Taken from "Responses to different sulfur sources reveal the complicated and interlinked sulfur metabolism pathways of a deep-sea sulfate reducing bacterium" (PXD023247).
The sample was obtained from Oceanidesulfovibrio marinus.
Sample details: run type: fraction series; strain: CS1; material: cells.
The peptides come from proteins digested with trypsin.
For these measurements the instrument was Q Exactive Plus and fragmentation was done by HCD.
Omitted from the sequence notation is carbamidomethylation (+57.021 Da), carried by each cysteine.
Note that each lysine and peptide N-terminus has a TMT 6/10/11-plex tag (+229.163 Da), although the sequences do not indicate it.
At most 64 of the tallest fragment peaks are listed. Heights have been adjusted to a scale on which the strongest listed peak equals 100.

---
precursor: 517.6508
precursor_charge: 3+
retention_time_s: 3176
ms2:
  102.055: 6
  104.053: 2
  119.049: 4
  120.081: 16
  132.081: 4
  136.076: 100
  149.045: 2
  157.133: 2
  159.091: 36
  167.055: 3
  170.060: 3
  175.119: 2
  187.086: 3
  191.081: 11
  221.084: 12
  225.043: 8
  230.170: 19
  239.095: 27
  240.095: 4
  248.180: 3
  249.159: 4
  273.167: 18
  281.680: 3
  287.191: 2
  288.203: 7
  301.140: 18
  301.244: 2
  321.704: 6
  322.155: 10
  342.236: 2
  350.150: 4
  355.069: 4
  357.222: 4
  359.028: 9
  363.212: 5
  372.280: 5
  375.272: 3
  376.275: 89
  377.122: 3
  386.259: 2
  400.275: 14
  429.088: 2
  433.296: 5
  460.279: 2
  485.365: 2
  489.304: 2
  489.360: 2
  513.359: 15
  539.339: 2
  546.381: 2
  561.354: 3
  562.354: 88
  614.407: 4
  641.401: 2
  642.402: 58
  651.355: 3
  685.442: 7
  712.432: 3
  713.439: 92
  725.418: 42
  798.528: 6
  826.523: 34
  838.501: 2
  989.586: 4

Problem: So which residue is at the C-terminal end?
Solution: It is lysine (K).

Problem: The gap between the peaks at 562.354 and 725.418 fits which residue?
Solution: The spacing of 163.064 matches tyrosine (Y), whose residue mass is 163.063.

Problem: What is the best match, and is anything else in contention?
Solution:
* GIIEAIYWK | 99%

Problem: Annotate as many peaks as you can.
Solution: {"102.055": "immonium E", "136.076": "immonium Y", "159.091": "immonium W", "230.170": "intact tag", "273.167": "y2-NH3²⁺", "281.680": "y2²⁺", "287.191": "b1", "322.155": "internal YW-CO", "350.150": "internal YW", "363.212": "y3²⁺", "372.280": "a2", "376.275": "y1", "400.275": "b2", "485.365": "a3", "513.359": "b3", "562.354": "y2", "614.407": "a4", "642.402": "b4", "685.442": "a5", "713.439": "b5", "725.418": "y3", "798.528": "a6", "826.523": "b6", "838.501": "y4", "989.586": "b7"}

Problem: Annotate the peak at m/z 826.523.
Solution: At m/z 826.523 the ion is b6, which denotes the first 6 residues (GIIEAI), charge 1+.

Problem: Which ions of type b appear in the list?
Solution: b1, b2, b3, b4, b5, b6 and b7.

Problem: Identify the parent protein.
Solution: pre-crRNA processing endonuclease (cas5c, A0ABX6NI09), residues 38 to 46.

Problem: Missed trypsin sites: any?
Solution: No missed cleavages.